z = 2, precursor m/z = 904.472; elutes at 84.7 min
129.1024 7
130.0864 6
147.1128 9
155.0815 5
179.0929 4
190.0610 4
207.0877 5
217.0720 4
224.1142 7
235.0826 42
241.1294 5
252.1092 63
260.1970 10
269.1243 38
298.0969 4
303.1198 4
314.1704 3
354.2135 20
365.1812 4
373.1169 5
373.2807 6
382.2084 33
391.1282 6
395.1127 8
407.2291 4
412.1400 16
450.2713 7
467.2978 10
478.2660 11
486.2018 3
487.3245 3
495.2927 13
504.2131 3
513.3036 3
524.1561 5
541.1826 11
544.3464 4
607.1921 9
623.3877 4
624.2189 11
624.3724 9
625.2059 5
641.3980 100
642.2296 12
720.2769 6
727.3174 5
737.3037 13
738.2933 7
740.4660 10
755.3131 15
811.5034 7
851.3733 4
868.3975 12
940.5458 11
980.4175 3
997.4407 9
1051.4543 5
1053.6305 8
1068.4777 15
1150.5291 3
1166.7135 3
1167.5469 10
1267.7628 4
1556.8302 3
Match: NHC[Carbamidomethyl]ETLIEAVPGNLLK (almost certain)
Modifications: carbamidomethylation on C3; Monoisotopic mass: 1806.9298 Da; Explained intensity: 85%; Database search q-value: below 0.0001; Precursor neutral mass: 1806.929 Da
Assigned peaks: {"y1": 147.11, "y2": 260.20, "y3": 373.28, "y4": 487.32, "y5": 544.35, "y6": 641.40, "y7": 740.47, "y8": 811.50, "y9": 940.55, "y10": 1053.63, "y11": 1166.71, "y12": 1267.76, "y14": 1556.83, "b2": 252.11, "b3": 412.14, "b4": 541.18, "b5": 642.23, "b6": 755.31, "b7": 868.40, "b8": 997.44, "b9": 1068.48, "b10": 1167.55, "y1-H2O": 129.10, "y1-NH3": 130.09, "y6-NH3": 624.37, "b2-NH3": 235.08, "b3-NH3": 395.11, "b4-NH3": 524.16, "b5-H2O": 624.22, "b5-NH3": 625.21, "b6-H2O": 737.30, "b6-NH3": 738.29, "b7-NH3": 851.37, "b8-NH3": 980.42, "b9-NH3": 1051.45, "b10-NH3": 1150.53, "a2": 224.11, "a6": 727.32, "int. PG": 155.08, "int. PGN": 269.12, "int. HC[Carbamidomethyl]": 298.10, "int. IEA": 314.17, "int. C[Carbamidomethyl]ET-H2O": 373.12, "int. PGNL": 382.21, "int. C[Carbamidomethyl]ET": 391.13, "int. PGNLL": 495.29, "int. C[Carbamidomethyl]ETL": 504.21}

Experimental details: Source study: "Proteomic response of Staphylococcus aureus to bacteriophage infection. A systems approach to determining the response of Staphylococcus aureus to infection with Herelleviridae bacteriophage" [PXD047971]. Species: Staphylococcus aureus. enzyme=trypsin. The mass spectrometer used for acquisition was Q Exactive HF.